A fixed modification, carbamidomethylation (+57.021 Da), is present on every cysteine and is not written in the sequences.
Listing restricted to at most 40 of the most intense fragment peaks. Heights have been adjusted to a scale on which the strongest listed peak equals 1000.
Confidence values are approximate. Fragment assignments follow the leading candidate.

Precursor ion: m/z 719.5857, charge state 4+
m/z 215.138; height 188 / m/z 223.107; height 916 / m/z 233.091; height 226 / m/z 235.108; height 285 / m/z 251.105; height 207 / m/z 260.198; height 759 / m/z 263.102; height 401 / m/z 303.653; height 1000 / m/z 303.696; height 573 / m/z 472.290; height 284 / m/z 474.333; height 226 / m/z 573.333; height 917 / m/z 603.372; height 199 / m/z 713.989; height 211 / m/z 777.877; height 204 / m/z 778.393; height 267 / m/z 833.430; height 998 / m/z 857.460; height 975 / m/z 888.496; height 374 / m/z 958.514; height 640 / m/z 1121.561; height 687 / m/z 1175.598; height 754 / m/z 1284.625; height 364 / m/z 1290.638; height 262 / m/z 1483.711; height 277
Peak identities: 223.11: a(2) | 233.09: b(2)-H2O | 251.11: b(2) | 472.29: y(4) | 573.33: y(5) | 777.88: y(13)²⁺ | 778.39: y(20)³⁺ | 857.46: y(7) | 958.51: y(8) | 1121.56: y(9) | 1284.63: y(10) | 1483.71: y(12)
Top hit: YSEYNHGHYGLAAQYYTHFTSPIR (fairly high)
Molecular formula: C133H179N35O38 | Calculated monoisotopic mass: 2874.3150 Da | Intensity explained: 49% | Backbone bonds with an ion: 10 of 23 | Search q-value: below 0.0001 | Protein match: Ribonuclease R (rnr, A0AAX1K3B3) | Taxon: Streptococcus mutans | Observed mass: 2874.314 Da

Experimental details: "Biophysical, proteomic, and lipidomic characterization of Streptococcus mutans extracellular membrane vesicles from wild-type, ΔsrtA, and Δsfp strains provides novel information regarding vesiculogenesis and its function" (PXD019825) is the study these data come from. Source organism: Streptococcus mutans serotype C. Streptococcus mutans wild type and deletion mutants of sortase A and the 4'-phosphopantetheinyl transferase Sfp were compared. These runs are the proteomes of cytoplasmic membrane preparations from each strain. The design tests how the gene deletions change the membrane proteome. Conditions of this sample: material: cytoplasmic membrane; medium: Terleckyj defined medium; genotype: wild type. Proteins were digested with trypsin. Spectra from Q Exactive HF.